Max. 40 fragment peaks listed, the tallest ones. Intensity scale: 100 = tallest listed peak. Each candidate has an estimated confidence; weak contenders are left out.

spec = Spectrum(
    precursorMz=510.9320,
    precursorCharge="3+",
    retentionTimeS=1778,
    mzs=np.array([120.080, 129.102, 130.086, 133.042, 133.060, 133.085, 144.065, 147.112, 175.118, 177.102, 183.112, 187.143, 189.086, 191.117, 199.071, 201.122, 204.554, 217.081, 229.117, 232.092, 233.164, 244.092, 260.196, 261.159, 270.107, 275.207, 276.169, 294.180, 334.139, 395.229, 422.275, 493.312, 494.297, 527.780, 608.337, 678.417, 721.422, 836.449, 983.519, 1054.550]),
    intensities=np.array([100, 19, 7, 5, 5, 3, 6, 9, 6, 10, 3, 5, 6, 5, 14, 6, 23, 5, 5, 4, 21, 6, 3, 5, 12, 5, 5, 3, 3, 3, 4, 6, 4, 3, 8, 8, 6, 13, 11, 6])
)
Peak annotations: {"120.08": "immonium F", "233.16": "a2", "129.10": "y1-H2O", "199.07": "internal DT-H2O", "836.45": "y7", "983.52": "y8", "147.11": "y1", "608.34": "y5", "130.09": "y1-NH3", "189.09": "internal DT-CO", "721.42": "y6", "493.31": "y4", "201.12": "internal LD-CO", "1054.55": "y9", "217.08": "internal DT", "275.21": "y2", "229.12": "internal LD", "276.17": "internal FK", "261.16": "b2", "422.28": "y3", "334.14": "internal AFD", "527.78": "y9++"}
Proposed sequence: FLDTAFDLDAFKK, 0.99
Calculated mass: 1529.7766 Da
Precursor mass error: -1.6 ppm
Bond coverage: 10 of 12
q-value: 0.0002
Protein: 2-oxoglutarate dehydrogenase complex component E1 (Ogdh, Q60597)
Position in protein: 1009-1021
Species: Mus musculus
Neutral mass: 1529.774 Da

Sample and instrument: This one is from Mus musculus. Conditions of this sample: genotype: wild type; treatment: anti-MCCA antibody pull-down. The proteins underwent trypsin digestion. MS/MS on Q Exactive, fragmentation by HCD.